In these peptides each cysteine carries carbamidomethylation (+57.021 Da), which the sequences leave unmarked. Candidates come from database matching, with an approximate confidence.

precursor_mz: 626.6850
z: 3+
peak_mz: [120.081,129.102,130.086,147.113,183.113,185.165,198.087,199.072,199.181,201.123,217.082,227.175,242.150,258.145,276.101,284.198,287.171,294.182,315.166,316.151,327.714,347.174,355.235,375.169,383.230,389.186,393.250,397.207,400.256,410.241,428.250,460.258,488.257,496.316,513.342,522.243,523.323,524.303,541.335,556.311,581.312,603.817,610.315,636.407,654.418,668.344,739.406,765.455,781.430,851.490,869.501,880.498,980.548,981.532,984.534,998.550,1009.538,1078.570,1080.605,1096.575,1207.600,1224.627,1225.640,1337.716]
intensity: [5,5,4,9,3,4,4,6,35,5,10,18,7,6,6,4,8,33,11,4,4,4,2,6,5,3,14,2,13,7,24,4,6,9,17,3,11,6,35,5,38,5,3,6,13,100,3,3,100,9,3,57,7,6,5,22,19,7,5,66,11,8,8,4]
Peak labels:
| m/z | ion |
|---|---|
| 147.113 | y(1)+ |
| 294.182 | y(2)+ |
| 393.250 | y(3)+ |
| 581.312 | y(5)+ |
| 668.344 | y(6)+ |
| 781.430 | y(7)+ |
| 880.498 | y(8)+ |
| 1009.538 | y(9)+ |
| 1096.575 | y(10)+ |
| 1224.627 | y(11)+ |
| 1337.716 | y(12)+ |
| 227.175 | b(2)+ |
| 284.198 | b(3)+ |
| 428.250 | b(5)+ |
| 541.335 | b(6)+ |
| 654.418 | b(7)+ |
| 998.550 | b(10)+ |
| 129.102 | y(1)-H2O+ |
| 130.086 | y(1)-NH3+ |
| 1078.570 | y(10)-H2O+ |
| 1207.600 | y(11)-NH3+ |
| 603.817 | y(11)-H2O++ |
| 410.241 | b(5)-H2O+ |
| 523.323 | b(6)-H2O+ |
| 636.407 | b(7)-H2O+ |
| 765.455 | b(8)-NH3+ |
| 980.548 | b(10)-H2O+ |
| 981.532 | b(10)-NH3+ |
| 1080.605 | b(11)-NH3+ |
| 199.181 | a(2)+ |
| 400.256 | a(5)+ |
| 513.342 | a(6)+ |
| 183.113 | internal LS-H2O |
| 199.072 | internal SE-H2O |
| 201.123 | internal LS |
| 217.082 | internal SE |
| 242.150 | internal LQ |
| 258.145 | internal LGS |
| 276.101 | internal SGM |
| 315.166 | internal LGSG |
| 316.151 | internal SEV |
| 355.235 | internal LLQ |
| 375.169 | internal SGMV |
| 389.186 | internal LSGM |
| 120.081 | F immonium |
| 1225.640 | y(11)+ isotope |
Interpretation: ILGSGLLQSEVLSGMVFK, 99%
Mods: none | Calculated monoisotopic mass: 1877.0332 Da | Bond coverage: 14 of 17 | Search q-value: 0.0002 | Measured neutral mass: 1877.033 Da | Stretches of unproven order: S4-G5, G14-M15

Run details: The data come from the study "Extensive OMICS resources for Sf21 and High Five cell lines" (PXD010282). The study covers Spodoptera frugiperda and Trichoplusia ni. The proteins underwent trypsin digestion. Fragments with a clear isotope pattern were recalculated as singly charged ions.